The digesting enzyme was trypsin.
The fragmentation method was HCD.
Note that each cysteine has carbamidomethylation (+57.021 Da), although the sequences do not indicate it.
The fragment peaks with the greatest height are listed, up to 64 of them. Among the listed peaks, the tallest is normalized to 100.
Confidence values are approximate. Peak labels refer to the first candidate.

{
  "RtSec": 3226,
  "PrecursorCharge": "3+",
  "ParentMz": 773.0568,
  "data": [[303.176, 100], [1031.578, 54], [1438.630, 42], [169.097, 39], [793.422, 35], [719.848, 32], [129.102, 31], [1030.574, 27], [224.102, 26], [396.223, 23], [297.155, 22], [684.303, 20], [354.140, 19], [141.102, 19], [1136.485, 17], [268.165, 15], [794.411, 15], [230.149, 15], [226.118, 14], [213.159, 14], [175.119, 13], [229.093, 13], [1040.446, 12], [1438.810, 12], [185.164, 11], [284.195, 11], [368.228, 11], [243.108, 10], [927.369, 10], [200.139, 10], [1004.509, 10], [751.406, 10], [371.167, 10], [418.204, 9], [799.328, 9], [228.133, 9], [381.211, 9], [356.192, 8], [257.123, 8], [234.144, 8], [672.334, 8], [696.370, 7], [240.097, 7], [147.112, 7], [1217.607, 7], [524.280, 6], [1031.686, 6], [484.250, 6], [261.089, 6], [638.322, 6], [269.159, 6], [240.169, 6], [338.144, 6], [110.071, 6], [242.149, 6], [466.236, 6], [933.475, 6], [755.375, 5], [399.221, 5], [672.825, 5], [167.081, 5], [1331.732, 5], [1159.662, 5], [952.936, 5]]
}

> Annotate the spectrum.
imm(H)	110.071
y1	175.119
b3	226.118
int. PAV	268.165
a4	269.159
b4	297.155
y2	303.176
int. VQQ	356.192
a5	368.228
int. QQN	371.167
b5	396.223
int. IPST	399.221
y3	418.204
int. QQNI	484.250
b6	524.280
int. PAVQQN	638.322
y5	684.303
y12^2	719.848
y6	799.328

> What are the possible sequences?
GAPAVQQNIPSTLLQDHEN[+0.9840]QR
Assignment confidence: highly likely

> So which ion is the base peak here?
m/z 303.176, ion y2, the last 2 residues (QR), charge 1+.

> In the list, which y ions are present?
y1, y2, y3, y5, y6 and y12.

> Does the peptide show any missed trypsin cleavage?
No missed sites.

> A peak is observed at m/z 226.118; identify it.
It is b3 at m/z 226.118: the first 3 residues (GAP), charge 1+.